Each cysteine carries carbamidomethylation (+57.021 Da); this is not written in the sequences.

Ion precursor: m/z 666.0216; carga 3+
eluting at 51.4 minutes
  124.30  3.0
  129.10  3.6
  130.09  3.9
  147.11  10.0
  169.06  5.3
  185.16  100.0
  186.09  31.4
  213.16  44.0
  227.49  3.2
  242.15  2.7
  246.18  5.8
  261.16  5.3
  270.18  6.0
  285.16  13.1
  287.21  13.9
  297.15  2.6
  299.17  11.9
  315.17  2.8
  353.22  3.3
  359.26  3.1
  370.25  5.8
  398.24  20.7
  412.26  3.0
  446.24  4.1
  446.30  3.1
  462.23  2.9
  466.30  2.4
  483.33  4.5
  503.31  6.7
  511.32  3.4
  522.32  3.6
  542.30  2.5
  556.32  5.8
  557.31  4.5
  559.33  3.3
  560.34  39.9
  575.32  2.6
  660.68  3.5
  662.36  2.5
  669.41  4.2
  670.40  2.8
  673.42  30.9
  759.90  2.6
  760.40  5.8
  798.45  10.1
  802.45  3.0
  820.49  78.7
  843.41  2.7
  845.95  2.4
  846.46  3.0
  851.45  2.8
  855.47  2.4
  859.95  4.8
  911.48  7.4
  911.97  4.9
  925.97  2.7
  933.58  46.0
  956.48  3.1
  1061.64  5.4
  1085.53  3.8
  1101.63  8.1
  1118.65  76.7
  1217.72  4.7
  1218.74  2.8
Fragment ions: no assignments
Possible peptides: none found
Neutral mass: 1995.043 Da

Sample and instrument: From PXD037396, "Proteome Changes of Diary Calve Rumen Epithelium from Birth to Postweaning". The sample material stems from Bos taurus. Sample details: strain: Holstein; material: rumen epithelium. The protein sample was treated with trypsin for digestion. Spectra were acquired by HCD fragmentation; the instrument was Q Exactive HF.